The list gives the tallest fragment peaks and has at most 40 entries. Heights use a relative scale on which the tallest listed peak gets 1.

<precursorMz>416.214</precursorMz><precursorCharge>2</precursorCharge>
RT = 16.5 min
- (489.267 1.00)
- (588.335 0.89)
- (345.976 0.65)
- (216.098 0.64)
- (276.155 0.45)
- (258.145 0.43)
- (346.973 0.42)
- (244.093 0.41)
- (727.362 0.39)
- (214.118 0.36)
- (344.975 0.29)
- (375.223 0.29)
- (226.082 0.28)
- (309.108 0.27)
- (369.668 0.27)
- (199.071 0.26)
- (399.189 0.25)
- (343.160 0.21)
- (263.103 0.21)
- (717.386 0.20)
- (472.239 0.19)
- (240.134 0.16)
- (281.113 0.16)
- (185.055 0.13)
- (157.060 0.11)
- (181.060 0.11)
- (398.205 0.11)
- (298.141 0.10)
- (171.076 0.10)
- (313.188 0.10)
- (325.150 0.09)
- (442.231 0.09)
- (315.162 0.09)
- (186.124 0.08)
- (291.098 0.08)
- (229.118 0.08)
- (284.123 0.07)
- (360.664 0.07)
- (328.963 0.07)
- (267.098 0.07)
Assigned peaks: 186.12 VN-CO internal, 214.12 VN internal, 216.10 a2, 226.08 b2-H2O, 229.12 EV internal, 244.09 b2, 258.15 y2-H2O, 276.16 y2, 313.19 VNV internal, 315.16 a3, 325.15 b3-H2O, 343.16 b3, 375.22 y3, 442.23 EVNV internal, 472.24 y4-NH3, 489.27 y4, 588.34 y5, 717.39 y6
Best candidate: NEVNVEK - high, 99%
PTMs: none; Calculated mass: 830.4134 Da; Share of listed intensity explained: 57%; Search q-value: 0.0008; Protein match: Uncharacterized protein aq_1776 (aq_1776, O67652); Location: 139-145; Stretches of unproven order: E6-K7

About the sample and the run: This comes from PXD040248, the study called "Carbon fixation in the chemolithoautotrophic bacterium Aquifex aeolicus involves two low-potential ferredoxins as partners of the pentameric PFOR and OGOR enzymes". Sample source (organism): Aquifex aeolicus. Sample details: strain: VF5; material: cells; medium: SME mineral medium with thiosulfate under H2/CO2; time: late exponential phase; extract: total protein extract (5% SDS), S-Trap digestion. Protein digestion was performed with trypsin. Acquired on Q Exactive with HCD.